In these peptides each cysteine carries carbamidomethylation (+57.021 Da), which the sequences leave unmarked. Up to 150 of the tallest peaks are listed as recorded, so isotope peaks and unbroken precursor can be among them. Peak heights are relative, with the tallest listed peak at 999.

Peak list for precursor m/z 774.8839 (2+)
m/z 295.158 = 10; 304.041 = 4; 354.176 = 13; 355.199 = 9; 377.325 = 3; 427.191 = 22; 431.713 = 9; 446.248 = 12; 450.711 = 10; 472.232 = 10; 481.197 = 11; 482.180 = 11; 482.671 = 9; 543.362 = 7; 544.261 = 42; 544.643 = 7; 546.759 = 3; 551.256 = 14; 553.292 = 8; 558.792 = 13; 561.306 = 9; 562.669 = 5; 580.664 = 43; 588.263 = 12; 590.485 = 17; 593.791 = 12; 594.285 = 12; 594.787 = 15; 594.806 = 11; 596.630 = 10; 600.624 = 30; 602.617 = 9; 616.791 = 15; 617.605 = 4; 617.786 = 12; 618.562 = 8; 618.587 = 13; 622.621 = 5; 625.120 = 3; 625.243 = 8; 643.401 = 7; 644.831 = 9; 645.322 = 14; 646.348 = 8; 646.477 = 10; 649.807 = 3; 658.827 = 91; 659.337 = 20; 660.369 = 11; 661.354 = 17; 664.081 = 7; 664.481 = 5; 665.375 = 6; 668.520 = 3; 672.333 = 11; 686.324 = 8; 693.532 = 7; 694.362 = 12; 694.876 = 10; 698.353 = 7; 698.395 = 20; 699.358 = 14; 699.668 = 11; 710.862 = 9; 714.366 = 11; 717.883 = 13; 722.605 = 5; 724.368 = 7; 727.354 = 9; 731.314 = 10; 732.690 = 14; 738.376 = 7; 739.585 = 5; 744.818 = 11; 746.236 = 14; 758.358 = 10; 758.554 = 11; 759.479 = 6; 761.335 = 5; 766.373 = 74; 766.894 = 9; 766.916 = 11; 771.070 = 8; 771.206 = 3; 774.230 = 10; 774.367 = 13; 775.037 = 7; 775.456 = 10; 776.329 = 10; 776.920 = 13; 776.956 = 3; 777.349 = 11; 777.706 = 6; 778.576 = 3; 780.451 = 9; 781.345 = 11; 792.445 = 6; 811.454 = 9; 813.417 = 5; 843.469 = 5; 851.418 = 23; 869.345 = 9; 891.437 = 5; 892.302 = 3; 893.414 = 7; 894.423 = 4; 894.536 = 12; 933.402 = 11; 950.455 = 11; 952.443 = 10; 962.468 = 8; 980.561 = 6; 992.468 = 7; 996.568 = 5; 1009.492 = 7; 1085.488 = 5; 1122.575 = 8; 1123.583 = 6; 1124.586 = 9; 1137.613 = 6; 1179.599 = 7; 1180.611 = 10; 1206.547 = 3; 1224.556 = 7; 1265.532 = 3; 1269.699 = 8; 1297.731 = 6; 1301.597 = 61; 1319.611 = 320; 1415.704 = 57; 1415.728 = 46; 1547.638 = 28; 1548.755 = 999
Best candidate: TKPHCNIGTIGHVD
Estimated confidence: 75%
Other possibilities: none close
Assignments: 427.191 -> y4, 446.248 -> b4-H2O, 658.827 -> b12^2, 698.353 -> y7, 699.358 -> b13-H2O^2, 724.368 -> y13^2, 766.373 -> prec-NH3^2, 851.418 -> b7, 992.468 -> b9-NH3, 1009.492 -> b9, 1085.488 -> y10, 1122.575 -> b10, 1123.583 -> b10 iso1, 1179.599 -> b11, 1180.611 -> b11 iso1, 1301.597 -> y12-H2O, 1319.611 -> y12, 1415.728 -> b13, 1548.755 -> prec

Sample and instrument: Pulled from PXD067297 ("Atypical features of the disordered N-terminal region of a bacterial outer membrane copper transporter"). Species of origin: Caulobacter vibrioides NA1000. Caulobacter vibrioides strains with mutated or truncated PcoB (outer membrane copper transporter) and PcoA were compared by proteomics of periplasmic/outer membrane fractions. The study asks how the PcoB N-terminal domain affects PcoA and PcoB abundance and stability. Sample conditions: strain: NA1000; medium: PYE. Cleaved with trypsin. The instrument in this experiment was timsTOF Pro.